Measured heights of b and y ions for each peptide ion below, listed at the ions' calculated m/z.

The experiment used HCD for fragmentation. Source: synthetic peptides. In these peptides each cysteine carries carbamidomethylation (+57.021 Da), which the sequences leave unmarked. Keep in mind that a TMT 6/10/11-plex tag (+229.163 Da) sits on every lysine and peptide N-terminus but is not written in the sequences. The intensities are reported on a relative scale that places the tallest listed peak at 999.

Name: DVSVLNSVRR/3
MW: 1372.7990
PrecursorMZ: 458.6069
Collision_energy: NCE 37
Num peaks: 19
175.119 979 y1
259.164 110 y4^2+
316.185 60 y5^2+
331.220 100 y2
345.197 260 b1
372.727 90 y6^2+
430.288 110 y3
444.266 240 b2
515.312 380 y9^2+
517.320 150 y4
531.298 999 b3
600.351 190 b9^2+
630.366 589 b4
631.363 260 y5
743.450 170 b5
744.448 140 y6
857.493 60 b6
944.525 50 b7
1043.593 70 b8

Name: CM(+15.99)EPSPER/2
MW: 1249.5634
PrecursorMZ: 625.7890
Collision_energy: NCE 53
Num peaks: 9
175.119 999 y1
304.162 30 y2
390.201 619 b1
401.214 280 y3
488.246 50 y4
537.236 50 b2
585.299 719 y5
666.279 50 b3
714.342 40 y6

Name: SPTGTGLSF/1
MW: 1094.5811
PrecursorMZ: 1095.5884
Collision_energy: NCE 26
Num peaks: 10
253.118 20 y2
317.202 350 b1
515.303 180 b3
572.324 150 b4
581.293 40 y6
673.372 310 b5
730.393 280 b6
779.393 999 y8
843.477 789 b7
930.509 549 b8

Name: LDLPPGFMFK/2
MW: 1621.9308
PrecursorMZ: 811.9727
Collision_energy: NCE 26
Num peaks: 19
343.254 170 b1
376.276 120 y1
458.281 989 b2
478.267 10 y6^2+
523.344 80 y2
526.794 290 y7^2+
571.365 989 b3
654.385 60 y3
668.418 130 b4
801.453 30 y4
822.492 20 b6
858.474 50 y5
955.527 190 y6
969.561 50 b7
1052.580 999 y7
1100.601 40 b8
1165.664 390 y8
1247.670 40 b9
1280.691 110 y9

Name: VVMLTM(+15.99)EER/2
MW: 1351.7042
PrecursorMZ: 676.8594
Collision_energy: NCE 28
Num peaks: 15
175.119 599 y1
304.162 999 y2
329.239 759 b1
428.307 380 b2
433.204 40 y3
559.348 280 b3
672.432 360 b4
681.287 70 y5
773.479 230 b5
794.371 60 y6
920.515 60 b6
925.412 120 y7
1024.480 250 y8
1049.557 210 b7
1178.600 120 b8

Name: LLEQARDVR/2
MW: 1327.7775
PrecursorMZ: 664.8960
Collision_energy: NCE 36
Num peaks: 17
175.119 190 y1
274.187 999 y2
343.254 110 b1
389.214 50 y3
456.338 50 b2
493.773 20 y8^2+
528.306 80 b7^2+
577.840 50 b8^2+
585.381 70 b3
616.353 50 y5
713.440 50 b4
744.411 20 y6
784.477 30 b5
873.454 30 y7
940.578 40 b6
986.538 40 y8
1055.605 709 b7

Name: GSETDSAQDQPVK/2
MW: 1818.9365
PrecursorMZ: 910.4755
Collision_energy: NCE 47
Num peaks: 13
287.192 230 b1
374.224 230 b2
376.276 629 y1
475.344 100 y2
503.266 400 b3
572.397 410 y3
604.314 160 b4
700.456 40 y4
719.341 999 b5
806.373 330 b6
877.410 140 b7
1005.469 60 b8
1120.496 240 b9

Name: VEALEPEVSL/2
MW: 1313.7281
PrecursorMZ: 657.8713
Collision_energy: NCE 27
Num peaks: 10
132.102 40 y1
219.134 340 y2
318.202 60 y3
458.281 20 b2
529.318 30 b3
544.298 180 y5
642.402 140 b4
771.445 999 b5
997.540 430 b7
1096.609 190 b8

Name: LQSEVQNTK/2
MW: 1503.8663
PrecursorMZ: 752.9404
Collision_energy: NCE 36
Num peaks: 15
343.254 909 b1
376.276 549 y1
471.313 599 b2
477.323 290 y2
558.345 220 b3
591.366 549 y3
687.387 999 b4
719.425 679 y4
786.456 619 b5
818.493 749 y5
914.514 799 b6
947.536 200 y6
1028.557 230 b7
1034.568 629 y7
1162.627 759 y8

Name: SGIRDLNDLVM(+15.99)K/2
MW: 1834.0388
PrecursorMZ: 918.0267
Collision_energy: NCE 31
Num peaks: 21
317.202 30 b1
376.276 380 y1
487.308 30 b3
523.311 130 y2
550.799 70 b8^2+
622.380 50 y3
643.409 120 b4
656.875 50 b10^2+
730.392 80 b11^2+
731.418 40 y10^2+
735.464 500 y4
758.436 250 b5
850.491 80 y5
871.520 30 b6
985.563 60 b7
1077.618 140 y7
1100.590 999 b8
1192.645 50 y8
1213.674 80 b9
1312.742 200 b10
1459.778 70 b11